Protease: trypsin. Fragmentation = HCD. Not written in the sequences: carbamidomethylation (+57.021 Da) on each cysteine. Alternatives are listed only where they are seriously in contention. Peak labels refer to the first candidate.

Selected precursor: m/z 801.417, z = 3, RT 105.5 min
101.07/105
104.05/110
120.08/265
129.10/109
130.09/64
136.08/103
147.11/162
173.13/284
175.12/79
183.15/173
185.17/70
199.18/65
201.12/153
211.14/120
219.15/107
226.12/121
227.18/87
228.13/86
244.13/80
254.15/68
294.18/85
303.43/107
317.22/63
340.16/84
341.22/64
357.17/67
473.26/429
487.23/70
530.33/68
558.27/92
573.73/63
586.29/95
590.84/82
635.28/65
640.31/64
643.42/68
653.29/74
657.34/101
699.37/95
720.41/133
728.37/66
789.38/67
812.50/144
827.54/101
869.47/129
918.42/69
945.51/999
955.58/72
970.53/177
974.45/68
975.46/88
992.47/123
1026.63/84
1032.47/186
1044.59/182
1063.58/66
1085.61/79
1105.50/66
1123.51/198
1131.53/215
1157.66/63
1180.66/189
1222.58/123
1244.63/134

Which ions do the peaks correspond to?
147.11 y1 +K, 294.18 y2 +F, 586.29 y4 +YE, 699.37 y5 +L, 869.47 y7 +GI, 970.53 y8 +T, 1180.66 y10 +PL, 590.84 y10++, 653.29 b6, 992.47 b9 +PEI, 1123.51 b10 +M, 1222.58 b11 +V, 129.10 y1-H2O, 130.09 y1-NH3, 635.28 b6-H2O, 974.45 b9-H2O, 1105.50 b10-H2O, 104.05 immonium M, 120.08 immonium F, 136.08 immonium Y

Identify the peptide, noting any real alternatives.
- EGVETHPEIMVPLTGILYEFK - very high, 99%
Likely interfering peptide: VFDGELQEGGVLIVPQNFAVAAK, charge 3, m/z 801.10; its peaks: 720.41 y7, 789.38 b7, 918.42 b8, 945.51 y9, 1044.59 y10, 1131.53 b11